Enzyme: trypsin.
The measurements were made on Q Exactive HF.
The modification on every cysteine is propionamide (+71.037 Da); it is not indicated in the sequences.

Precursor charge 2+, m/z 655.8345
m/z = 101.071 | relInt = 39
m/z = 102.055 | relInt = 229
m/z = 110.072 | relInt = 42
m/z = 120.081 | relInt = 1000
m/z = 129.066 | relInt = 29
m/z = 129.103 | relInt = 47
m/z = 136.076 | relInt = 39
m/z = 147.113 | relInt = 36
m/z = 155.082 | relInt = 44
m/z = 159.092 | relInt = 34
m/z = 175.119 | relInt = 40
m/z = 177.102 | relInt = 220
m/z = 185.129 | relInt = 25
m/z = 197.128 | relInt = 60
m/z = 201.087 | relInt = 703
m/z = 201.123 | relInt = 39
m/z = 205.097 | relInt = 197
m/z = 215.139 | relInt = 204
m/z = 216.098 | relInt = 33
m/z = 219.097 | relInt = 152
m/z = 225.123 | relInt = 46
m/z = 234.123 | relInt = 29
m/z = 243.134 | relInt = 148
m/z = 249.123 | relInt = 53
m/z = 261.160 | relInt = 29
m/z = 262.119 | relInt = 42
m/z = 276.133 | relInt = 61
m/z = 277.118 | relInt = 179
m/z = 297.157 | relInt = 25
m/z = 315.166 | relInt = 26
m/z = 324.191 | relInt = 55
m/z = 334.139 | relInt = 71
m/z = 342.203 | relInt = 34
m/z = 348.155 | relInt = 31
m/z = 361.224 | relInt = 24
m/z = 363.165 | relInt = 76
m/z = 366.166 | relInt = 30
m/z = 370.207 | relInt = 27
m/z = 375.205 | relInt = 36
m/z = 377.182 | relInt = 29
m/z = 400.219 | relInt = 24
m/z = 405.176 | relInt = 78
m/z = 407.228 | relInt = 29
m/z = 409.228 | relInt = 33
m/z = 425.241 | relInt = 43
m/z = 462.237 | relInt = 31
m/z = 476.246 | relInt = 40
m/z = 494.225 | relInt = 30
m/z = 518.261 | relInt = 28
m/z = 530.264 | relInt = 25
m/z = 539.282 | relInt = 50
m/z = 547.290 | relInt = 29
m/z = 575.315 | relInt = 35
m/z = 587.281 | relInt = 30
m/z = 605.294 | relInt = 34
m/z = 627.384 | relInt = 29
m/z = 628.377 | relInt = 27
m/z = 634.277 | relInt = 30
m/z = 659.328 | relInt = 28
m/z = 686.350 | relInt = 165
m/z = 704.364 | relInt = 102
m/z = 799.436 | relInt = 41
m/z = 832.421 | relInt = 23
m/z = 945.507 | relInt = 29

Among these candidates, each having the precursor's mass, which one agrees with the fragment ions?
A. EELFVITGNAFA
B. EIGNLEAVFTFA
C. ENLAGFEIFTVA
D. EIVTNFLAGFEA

D. The matched b and y ions number 0 for A, 1 for B, 0 for C and 7 for D.

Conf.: 99%
Fragment ions: 219.097 y2, 366.166 y3, 494.225 y5, 243.134 b2, 342.203 b3, 704.364 b6, 945.507 b9, 201.087 y2-18, 348.155 y3-18, 405.176 y4-18, 225.123 b2-18, 324.191 b3-18, 425.241 b4-18, 539.282 b5-18, 686.350 b6-18, 799.436 b7-18, 102.055 a1, 215.139 a2, 101.071 internal-AG-28, 129.066 internal-AG, 177.102 internal-GF-28, 185.129 internal-LA, 201.123 internal-VT, 205.097 internal-GF, 216.098 internal-TN, 234.123 internal-NF-28, 249.123 internal-FE-28, 261.160 internal-FL, 262.119 internal-NF, 276.133 internal-AGF, 277.118 internal-FE, 297.157 internal-VTN-18, 315.166 internal-VTN, 334.139 internal-GFE, 363.165 internal-TNF, 375.205 internal-NFL, 462.237 internal-VTNF, 120.081 immonium F